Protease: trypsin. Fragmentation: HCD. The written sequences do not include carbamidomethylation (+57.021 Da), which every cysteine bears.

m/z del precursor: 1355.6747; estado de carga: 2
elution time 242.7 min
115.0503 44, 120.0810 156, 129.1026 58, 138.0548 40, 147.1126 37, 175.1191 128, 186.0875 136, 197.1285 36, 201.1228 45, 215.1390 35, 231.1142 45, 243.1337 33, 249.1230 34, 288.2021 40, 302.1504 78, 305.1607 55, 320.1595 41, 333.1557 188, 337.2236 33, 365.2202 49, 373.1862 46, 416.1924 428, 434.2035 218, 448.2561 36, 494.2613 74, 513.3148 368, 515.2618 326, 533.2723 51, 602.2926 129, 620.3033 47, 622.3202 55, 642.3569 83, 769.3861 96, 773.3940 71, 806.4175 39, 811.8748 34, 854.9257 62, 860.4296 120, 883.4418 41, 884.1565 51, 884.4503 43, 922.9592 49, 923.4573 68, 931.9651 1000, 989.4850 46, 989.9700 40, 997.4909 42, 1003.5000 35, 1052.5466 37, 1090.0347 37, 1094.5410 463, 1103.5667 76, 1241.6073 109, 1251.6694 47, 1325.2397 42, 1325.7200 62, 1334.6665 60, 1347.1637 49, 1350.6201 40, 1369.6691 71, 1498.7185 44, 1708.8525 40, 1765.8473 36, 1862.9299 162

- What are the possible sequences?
  (carb)-AAFTVSLDPGPLEQFPHSMEPQLR
Confidence in the match: confident, 99%
Close rivals: none close

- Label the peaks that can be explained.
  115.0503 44 b1, 120.0810 156 Imm-F, 129.1026 58 n/a, 138.0548 40 n/a, 147.1126 37 n/a, 175.1191 128 y1, 186.0875 136 b2, 197.1285 36 n/a, 201.1228 45 internal TV, 215.1390 35 internal LE-CO, 231.1142 45 internal FT-H2O, 243.1337 33 internal LE, 249.1230 34 internal FT, 288.2021 40 y2, 302.1504 78 internal AFT-H2O, 305.1607 55 a3, 320.1595 41 internal AFT, 333.1557 188 b3, 337.2236 33 n/a, 365.2202 49 internal PGPL, 373.1862 46 internal QFP, 416.1924 428 b4-H2O, 434.2035 218 b4, 448.2561 36 n/a, 494.2613 74 internal PGPLE, 513.3148 368 y4, 515.2618 326 b5-H2O, 533.2723 51 b5, 602.2926 129 b6-H2O, 620.3033 47 b6, 622.3202 55 internal PGPLEQ, 642.3569 83 y5, 769.3861 96 n/a, 773.3940 71 y6, 806.4175 39 n/a, 811.8748 34 n/a, 854.9257 62 y14²⁺, 860.4296 120 y7, 883.4418 41 y15²⁺, 884.1565 51 n/a, 884.4503 43 n/a, 922.9592 49 y16-H2O²⁺, 923.4573 68 y16-NH3²⁺, 931.9651 1000 y16²⁺, 989.4850 46 y17²⁺, 989.9700 40 n/a, 997.4909 42 y8, 1003.5000 35 n/a, 1052.5466 37 n/a, 1090.0347 37 n/a, 1094.5410 463 y9, 1103.5667 76 n/a, 1241.6073 109 y10, 1251.6694 47 n/a, 1325.2397 42 n/a, 1325.7200 62 n/a, 1334.6665 60 n/a, 1347.1637 49 parent-NH3²⁺, 1350.6201 40 n/a, 1369.6691 71 y11, 1498.7185 44 y12, 1708.8525 40 y14, 1765.8473 36 n/a, 1862.9299 162 y16

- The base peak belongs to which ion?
  m/z 931.9651, ion y16²⁺, the last 16 residues (PGPLEQFPHSMEPQLR), charge 2+.